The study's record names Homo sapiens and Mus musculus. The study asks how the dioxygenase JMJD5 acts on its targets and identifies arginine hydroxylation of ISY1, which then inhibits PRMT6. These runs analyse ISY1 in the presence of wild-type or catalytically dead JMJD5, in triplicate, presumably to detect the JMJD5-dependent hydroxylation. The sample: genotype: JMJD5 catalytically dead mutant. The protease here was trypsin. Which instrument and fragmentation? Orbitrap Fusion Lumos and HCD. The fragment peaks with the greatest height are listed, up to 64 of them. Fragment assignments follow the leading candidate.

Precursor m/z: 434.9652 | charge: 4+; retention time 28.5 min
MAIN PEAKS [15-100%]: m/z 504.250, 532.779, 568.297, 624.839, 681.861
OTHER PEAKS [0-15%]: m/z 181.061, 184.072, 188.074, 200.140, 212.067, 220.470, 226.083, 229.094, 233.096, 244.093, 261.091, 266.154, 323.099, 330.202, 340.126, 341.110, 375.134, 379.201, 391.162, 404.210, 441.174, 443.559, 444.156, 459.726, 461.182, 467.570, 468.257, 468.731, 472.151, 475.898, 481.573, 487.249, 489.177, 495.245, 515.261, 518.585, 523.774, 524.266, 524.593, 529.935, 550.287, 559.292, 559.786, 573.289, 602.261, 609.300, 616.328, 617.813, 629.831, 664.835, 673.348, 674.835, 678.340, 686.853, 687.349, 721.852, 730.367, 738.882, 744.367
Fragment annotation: y5++ 330.202 | y5+++ 220.470 | y7++ +FE 468.257 | y8++ +E 532.779 | y9++ +A 568.297 | y9+++ 379.201 | y10++ +L 624.839 | y11++ +N 681.861 | y12++ +N 738.882 | b2+ +ME 261.091 | b3+ +N 375.134 | b4+ +N 489.177 | b5+ +L 602.261 | y8-H2O++ 523.774 | y8-NH3++ 524.266 | y9-H2O++ 559.292 | y9-NH3++ 559.786 | y10-NH3++ 616.328 | y11-NH3++ 673.348 | y12-NH3++ 730.367 | b4-NH3+ 472.151 | a2+ 233.096 | a4+ 461.182 | int. EN-H2O 226.083 | int. NN 229.094 | int. EN 244.093
Sequence: MENNLAEFERRAEK
Certainty: very high, 99%
Elemental formula: C72H117N23O25S | Cleavages seen: 7 of 13 | From protein: HAUS augmin-like complex subunit 8 (HAUS8, Q9BT25) | Residues: 163-176 | Precursor neutral mass: 1735.832 Da | Stretches of unproven order: M1-E2, F8-E9, R10-K14